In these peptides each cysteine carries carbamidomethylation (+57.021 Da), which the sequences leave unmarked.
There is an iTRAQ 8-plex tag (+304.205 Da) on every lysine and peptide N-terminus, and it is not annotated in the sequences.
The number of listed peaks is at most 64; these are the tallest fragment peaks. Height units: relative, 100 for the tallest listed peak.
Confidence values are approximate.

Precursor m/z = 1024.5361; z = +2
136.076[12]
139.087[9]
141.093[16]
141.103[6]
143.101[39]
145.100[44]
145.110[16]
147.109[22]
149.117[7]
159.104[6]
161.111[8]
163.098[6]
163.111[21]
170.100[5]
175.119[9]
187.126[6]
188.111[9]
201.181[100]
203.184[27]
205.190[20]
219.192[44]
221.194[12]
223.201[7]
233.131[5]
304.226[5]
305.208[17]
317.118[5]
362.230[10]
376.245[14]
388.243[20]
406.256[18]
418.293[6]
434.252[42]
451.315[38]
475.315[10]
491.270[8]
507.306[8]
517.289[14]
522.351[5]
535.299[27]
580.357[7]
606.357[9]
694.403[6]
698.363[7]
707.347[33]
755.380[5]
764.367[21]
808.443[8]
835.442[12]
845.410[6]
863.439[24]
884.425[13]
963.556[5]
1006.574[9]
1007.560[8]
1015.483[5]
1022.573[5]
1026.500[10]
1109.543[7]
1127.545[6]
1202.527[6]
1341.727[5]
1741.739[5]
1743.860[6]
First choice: TEGDGVYTLNNEK
How sure: confident, 99%
Modified residues: only the fixed ones
Molecular formula: C74[13C]14H142N22[15N]2O31
Calculated mass: 2047.0683 Da
Mass error: -5.2 ppm
Intensity explained: 30%
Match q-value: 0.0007
Protein's organism: Homo sapiens
Precursor neutral mass: 2047.058 Da
Order not shown by the fragments: G3-D4
Ions assigned: imm(Y) 136.076, whole tag 305.208, b1 406.256, y1 451.315, a2 507.306, b2-H2O 517.289, b2 535.299, y2 580.357, y3 694.403, b4 707.347, b5 764.367, y4 808.443, a6 835.442, b6 863.439, y6 1022.573, b7 1026.500, b8-H2O 1109.543, b8 1127.545, y9 1341.727

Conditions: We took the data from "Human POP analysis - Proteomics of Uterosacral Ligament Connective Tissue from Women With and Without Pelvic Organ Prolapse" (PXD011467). The sample under study is from Homo sapiens. Conditions of this sample: material: uterosacral ligament connective tissue. Enzyme: trypsin. Note that the instrument was Q Exactive.